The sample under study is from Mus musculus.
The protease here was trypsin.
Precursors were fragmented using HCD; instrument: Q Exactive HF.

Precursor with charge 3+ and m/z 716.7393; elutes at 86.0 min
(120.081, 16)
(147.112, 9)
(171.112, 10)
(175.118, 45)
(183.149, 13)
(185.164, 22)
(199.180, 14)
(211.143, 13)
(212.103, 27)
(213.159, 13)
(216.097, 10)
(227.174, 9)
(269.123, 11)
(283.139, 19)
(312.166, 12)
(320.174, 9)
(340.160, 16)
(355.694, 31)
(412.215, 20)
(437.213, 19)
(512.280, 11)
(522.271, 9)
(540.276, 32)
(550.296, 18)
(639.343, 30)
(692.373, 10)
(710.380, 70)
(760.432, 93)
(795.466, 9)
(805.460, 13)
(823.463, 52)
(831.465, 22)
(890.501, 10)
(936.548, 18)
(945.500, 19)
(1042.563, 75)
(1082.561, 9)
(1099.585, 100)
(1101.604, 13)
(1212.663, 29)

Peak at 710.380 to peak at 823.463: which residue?
A gap of 113.083 fits leucine or isoleucine (L/I), residue mass 113.084.

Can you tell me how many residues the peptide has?
22 residues in total.

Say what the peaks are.
m/z 175.118: y1
m/z 437.213: y3
m/z 550.296: y4
m/z 760.432: y6
m/z 831.465: y7
m/z 1042.563: y9
m/z 1099.585: y10
m/z 1212.663: y11
m/z 412.215: b5
m/z 540.276: b7
m/z 639.343: b8
m/z 710.380: b9
m/z 823.463: b10
m/z 936.548: b11
m/z 1082.561: y10-NH3
m/z 692.373: b9-H2O
m/z 805.460: b10-H2O
m/z 171.112: a2
m/z 512.280: a7
m/z 795.466: a10
m/z 183.149: int. PL-CO
m/z 199.180: int. LL-CO
m/z 211.143: int. PL
m/z 212.103: int. PN
m/z 216.097: int. TGG
m/z 227.174: int. LL
m/z 269.123: int. GPN
m/z 283.139: int. PNA
m/z 340.160: int. GPNA
m/z 120.081: Imm-F

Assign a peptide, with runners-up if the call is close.
PTGGVGAVALLIGPNAPLIFDR, 99%

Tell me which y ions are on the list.
y1, y3, y4, y6, y7, y9, y10 and y11.

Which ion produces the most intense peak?
Peak at m/z 1099.585, assigned y10: the last 10 residues (GPNAPLIFDR), charge 1+.